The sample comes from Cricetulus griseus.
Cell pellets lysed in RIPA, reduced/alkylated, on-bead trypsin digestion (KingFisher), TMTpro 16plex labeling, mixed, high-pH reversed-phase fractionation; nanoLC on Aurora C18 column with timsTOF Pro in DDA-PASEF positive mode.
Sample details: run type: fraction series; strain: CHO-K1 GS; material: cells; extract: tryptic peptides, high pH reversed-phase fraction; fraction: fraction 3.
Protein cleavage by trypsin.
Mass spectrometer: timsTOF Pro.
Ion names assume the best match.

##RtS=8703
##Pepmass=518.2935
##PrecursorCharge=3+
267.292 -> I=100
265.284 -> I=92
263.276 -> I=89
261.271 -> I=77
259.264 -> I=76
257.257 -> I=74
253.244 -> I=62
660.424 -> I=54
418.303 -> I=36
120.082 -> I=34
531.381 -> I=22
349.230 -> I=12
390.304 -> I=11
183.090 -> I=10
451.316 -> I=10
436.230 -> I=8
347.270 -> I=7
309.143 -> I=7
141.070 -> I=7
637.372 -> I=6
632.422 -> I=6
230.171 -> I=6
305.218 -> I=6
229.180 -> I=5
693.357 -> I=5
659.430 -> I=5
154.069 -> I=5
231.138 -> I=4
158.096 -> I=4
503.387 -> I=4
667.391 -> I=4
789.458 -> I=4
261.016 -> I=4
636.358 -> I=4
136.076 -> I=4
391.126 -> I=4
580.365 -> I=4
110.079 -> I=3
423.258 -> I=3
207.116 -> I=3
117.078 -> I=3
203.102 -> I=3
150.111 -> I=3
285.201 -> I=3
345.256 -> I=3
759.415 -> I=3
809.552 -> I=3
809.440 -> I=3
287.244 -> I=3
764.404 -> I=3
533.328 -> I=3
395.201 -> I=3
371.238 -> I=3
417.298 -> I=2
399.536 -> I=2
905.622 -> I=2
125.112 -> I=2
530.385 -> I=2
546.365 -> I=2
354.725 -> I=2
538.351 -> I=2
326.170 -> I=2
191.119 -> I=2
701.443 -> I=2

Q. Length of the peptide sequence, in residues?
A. Peptide length = 11 residues.

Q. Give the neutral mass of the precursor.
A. The calculation (m/z − 1.00728) × 3 returns 1551.859 Da.

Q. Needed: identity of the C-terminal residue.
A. R, that is, arginine.

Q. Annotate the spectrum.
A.
436.230: y3 +FNR
636.358: y5 +SL
693.357: y6 +G
764.404: y7 +A
418.303: b1 +[+304.2071]-L
531.381: b2 +L
660.424: b3 +E
789.458: b4 +E
390.304: a1
503.387: a2
632.422: a3
120.082: imm F

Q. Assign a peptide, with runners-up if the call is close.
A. [+304.2071]-LLEEAGSLFNR
Posterior probability: 99%

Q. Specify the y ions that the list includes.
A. y3, y5, y6 and y7.

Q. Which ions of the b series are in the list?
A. b1, b2, b3 and b4.